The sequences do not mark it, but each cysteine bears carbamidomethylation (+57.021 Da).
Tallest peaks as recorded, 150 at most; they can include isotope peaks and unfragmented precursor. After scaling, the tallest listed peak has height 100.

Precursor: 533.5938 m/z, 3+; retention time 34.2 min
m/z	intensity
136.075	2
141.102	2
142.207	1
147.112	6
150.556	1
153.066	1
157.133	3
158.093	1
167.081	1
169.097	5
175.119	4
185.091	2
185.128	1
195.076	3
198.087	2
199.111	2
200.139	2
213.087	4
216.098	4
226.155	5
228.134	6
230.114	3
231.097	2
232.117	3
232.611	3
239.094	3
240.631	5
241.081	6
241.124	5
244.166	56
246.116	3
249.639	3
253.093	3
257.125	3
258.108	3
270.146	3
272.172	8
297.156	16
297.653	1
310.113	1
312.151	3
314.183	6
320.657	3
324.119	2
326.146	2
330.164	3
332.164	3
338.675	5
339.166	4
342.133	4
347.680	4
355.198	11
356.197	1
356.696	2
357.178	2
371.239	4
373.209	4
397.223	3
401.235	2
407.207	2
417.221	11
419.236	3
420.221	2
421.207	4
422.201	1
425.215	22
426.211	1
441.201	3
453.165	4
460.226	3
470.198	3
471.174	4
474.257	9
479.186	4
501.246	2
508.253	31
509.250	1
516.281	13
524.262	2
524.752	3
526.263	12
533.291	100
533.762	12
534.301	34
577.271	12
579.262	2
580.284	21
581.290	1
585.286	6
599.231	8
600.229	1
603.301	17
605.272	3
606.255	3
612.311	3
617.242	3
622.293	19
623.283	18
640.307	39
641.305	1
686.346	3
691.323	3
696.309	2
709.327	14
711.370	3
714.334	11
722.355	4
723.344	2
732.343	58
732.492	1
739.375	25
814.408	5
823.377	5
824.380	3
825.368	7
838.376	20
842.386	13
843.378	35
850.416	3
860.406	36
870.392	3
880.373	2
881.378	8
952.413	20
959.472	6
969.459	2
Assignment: PAQQTNVQEETEPK - almost certain, 99%
Calculated monoisotopic mass: 1597.7584 Da
Mass error: +0.7 ppm
Bonds covered: 13 of 13
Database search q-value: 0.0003
Peaks accounted for: a2 (141.102), y1 (147.112), b2 (169.097), internal-TN-H2O (198.087), internal-VQ-CO (200.139), internal-ET-H2O (213.087), internal-TN (216.098), y2-H2O (226.155), internal-VQ (228.134), internal-QT (230.114), internal-ET (231.097), y2 (244.166), internal-QQ (257.125), internal-QE (258.108), b3 (297.156), internal-VQE-H2O (339.166), y3-H2O (355.198), internal-VQE (357.178), y3 (373.209), a4 (397.223), b4-H2O (407.207), b4 (425.215), y4 (474.257), y13+++ (501.246), b5-H2O (508.253), b5 (526.263), y5-H2O (585.286), y5 (603.301), a6 (612.311), b6-H2O (622.293), b6-NH3 (623.283), b6 (640.307), b6 M+1 (641.305), y6-H2O (714.334), b7-NH3 (722.355), y6 (732.343), b7 (739.375), y7-H2O (842.386), y7-NH3 (843.378), y7 (860.406), y8 (959.472)

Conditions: The sample: organism: Cuerna striata; material: spermatostyles (pooled from several males); extract: SDS-PAGE gel slice, in-gel tryptic digest; fraction: gel slice 3. Digested with trypsin. Measured on Orbitrap Fusion Lumos.